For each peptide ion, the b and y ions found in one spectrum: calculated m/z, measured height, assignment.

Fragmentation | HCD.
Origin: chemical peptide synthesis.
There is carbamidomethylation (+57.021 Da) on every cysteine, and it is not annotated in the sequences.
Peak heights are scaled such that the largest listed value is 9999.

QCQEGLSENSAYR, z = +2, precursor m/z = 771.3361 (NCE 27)
175.119 = 889 "y1"; 289.096 = 2646 "b2"
338.182 = 1026 "y2"; 409.219 = 685 "y3"
417.155 = 657 "b3"; 496.251 = 998 "y4"
546.198 = 693 "b4"; 563.262 = 126 "y10++"
603.219 = 233 "b5"; 610.294 = 1813 "y5"
627.291 = 453 "y11++"; 707.307 = 712 "y12++"
716.303 = 449 "b6"; 739.337 = 2438 "y6"
803.335 = 79 "b7"; 826.369 = 9999 "y7"
932.378 = 48 "b8"; 939.453 = 1610 "y8"
996.474 = 6699 "y9"; 1125.517 = 3454 "y10"
1204.490 = 76 "b11"; 1253.576 = 2820 "y11"
1367.553 = 50 "b12"; 1413.606 = 182 "y12"

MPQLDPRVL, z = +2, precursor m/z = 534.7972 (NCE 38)
132.102 = 97 "y1"; 229.101 = 126 "b2"
242.666 = 51 "y4++"; 357.159 = 358 "b3"
387.271 = 85 "y3"; 469.277 = 316 "y8++"
470.243 = 56 "b4"; 484.324 = 9999 "y4"
585.270 = 222 "b5"; 599.351 = 165 "y5"
712.435 = 412 "y6"; 840.494 = 724 "y7"
937.547 = 453 "y8"

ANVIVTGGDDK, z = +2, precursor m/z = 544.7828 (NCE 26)
147.113 = 241 "y1"; 186.087 = 7397 "b2"
262.140 = 553 "y2"; 285.156 = 6650 "b3"
377.167 = 105 "y3"; 398.240 = 1582 "b4"
434.188 = 290 "y4"; 452.243 = 245 "y9++"
491.210 = 1594 "y5"; 497.308 = 538 "b5"
592.257 = 4665 "y6"; 598.356 = 225 "b6"
691.326 = 9999 "y7"; 804.410 = 9018 "y8"
903.478 = 2927 "y9"; 1017.521 = 133 "y10"

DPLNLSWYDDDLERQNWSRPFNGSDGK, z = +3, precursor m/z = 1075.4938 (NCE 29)
147.113 = 281 "y1"; 204.134 = 1836 "y2"
213.087 = 3986 "b2"; 319.161 = 390 "y3"
326.171 = 3493 "b3"; 440.214 = 6840 "b4"
553.298 = 4440 "b5"; 640.330 = 1498 "b6"
821.379 = 521 "y8"; 824.901 = 690 "y14++"
826.409 = 341 "b7"; 945.964 = 2785 "y16++"
1003.477 = 2959 "y17++"; 1060.991 = 2160 "y18++"
1118.504 = 1776 "y19++"; 1200.036 = 4455 "y20++"
1293.076 = 6132 "y21++"; 1336.592 = 9999 "y22++"
1393.134 = 3581 "y23++"; 1450.155 = 4148 "y24++"
1506.697 = 1031 "y25++"; 1511.174 = 475 "b25++"

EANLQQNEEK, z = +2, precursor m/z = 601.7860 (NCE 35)
147.113 = 4375 "y1"; 201.087 = 2600 "b2"
276.155 = 3432 "y2"; 315.130 = 4716 "b3"
405.198 = 893 "y3"; 519.241 = 5966 "y4"
647.299 = 6679 "y5"; 775.358 = 9999 "y6"
888.442 = 5131 "y7"; 1002.485 = 3703 "y8"

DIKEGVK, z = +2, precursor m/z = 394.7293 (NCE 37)
147.113 = 9999 "y1"; 246.181 = 1257 "y2"
303.203 = 5722 "y3"; 432.245 = 5590 "y4"
560.340 = 8896 "y5"

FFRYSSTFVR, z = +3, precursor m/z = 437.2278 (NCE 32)
175.119 = 3405 "y1"; 211.132 = 218 "y3++"
226.126 = 158 "b3++"; 261.655 = 128 "y4++"
274.187 = 2937 "y2"; 295.144 = 201 "b2"
305.171 = 81 "y5++"; 307.658 = 82 "b4++"
351.174 = 88 "b5++"; 394.690 = 36 "b6++"
421.256 = 5478 "y3"; 451.245 = 1083 "b3"
508.270 = 2903 "y8++"; 522.303 = 3401 "y4"
581.804 = 9999 "y9++"; 609.336 = 1744 "y5"
614.309 = 403 "b4"; 696.367 = 691 "y6"
701.341 = 788 "b5"; 788.373 = 633 "b6"
859.431 = 882 "y7"; 889.420 = 583 "b7"

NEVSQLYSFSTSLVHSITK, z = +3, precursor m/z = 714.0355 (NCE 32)
147.113 = 820 "y1"; 244.093 = 9999 "b2"
248.160 = 1653 "y2"; 342.706 = 108 "y6++"
343.161 = 4370 "b3"; 361.245 = 553 "y3"
399.248 = 162 "y7++"; 430.193 = 484 "b4"
442.764 = 365 "y8++"; 448.277 = 1929 "y4"
493.287 = 122 "y9++"; 536.803 = 579 "y10++"
558.252 = 201 "b5"; 585.336 = 4013 "y5"
610.338 = 919 "y11++"; 653.854 = 1229 "y12++"
671.336 = 597 "b6"; 684.404 = 2142 "y6"
735.385 = 2037 "y13++"; 791.927 = 1244 "y14++"
797.488 = 1542 "y7"; 884.520 = 1972 "y8"
899.473 = 1296 "y16++"; 949.007 = 586 "y17++"
985.568 = 1798 "y9"; 1072.600 = 3442 "y10"
1219.668 = 2187 "y11"; 1306.700 = 3945 "y12"
1469.763 = 2333 "y13"; 1582.848 = 560 "y14"

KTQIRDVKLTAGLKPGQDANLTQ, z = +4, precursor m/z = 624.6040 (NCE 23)
147.076 = 9999 "y1"; 248.124 = 2873 "y2"
361.208 = 158 "y3"; 485.296 = 153 "b8++"
518.323 = 245 "b14+++"; 541.838 = 407 "b9++"
627.880 = 449 "b11++"; 674.388 = 633 "b19+++"
712.403 = 6025 "b20+++"; 712.933 = 644 "b13++"
742.421 = 294 "b6"; 750.097 = 6894 "b21+++"
776.980 = 462 "b14++"; 783.780 = 7797 "b22+++"
1068.100 = 757 "b20++"